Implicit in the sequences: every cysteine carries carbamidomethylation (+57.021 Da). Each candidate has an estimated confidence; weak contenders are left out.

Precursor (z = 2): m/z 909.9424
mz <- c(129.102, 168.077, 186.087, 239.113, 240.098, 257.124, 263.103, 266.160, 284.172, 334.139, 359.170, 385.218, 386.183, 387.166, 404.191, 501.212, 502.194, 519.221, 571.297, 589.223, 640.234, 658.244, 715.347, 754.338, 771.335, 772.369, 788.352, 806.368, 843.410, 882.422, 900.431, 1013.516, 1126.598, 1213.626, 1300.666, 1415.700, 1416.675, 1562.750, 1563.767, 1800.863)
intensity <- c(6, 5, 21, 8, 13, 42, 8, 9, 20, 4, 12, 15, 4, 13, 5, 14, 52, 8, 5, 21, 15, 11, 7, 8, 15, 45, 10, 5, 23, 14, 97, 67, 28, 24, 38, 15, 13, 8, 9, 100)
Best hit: QGAFDSSLIGAGGSWTHK
Probability correct: 99%
Molecular formula: C80H119N23O26
Calculated monoisotopic mass: 1817.8697 Da
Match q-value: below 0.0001
Fragment ions: 284.172 is y2, 385.218 is y3, 571.297 is y4, 715.347 is y6, 772.369 is y7, 843.410 is y8, 900.431 is y9, 1013.516 is y10, 1126.598 is y11, 1213.626 is y12, 1300.666 is y13, 1415.700 is y14, 1562.750 is y15, 186.087 is b2, 257.124 is b3, 404.191 is b4, 519.221 is b5, 806.368 is b8, 129.102 is y1-H2O, 266.160 is y2-H2O, 882.422 is y9-H2O, 168.077 is b2-H2O, 239.113 is b3-H2O, 240.098 is b3-NH3, 386.183 is b4-H2O, 387.166 is b4-NH3, 501.212 is b5-H2O, 502.194 is b5-NH3, 589.223 is b6-NH3, 788.352 is b8-H2O, 263.103 is int FD, 334.139 is int AFD

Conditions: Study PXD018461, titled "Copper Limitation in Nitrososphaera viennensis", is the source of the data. The origin of the sample is Nitrososphaera viennensis EN76. Recorded for this sample: strain: EN76; material: cells; treatment: copper limitation (TETA chelator); time: 13 days; extract: TRIzol protein extract. Peptides were produced with trypsin as the protease. Acquisition instrument: Q Exactive Plus. Peaks come from MaxQuant's processed lists, in which most multiply charged fragments are given as 1+.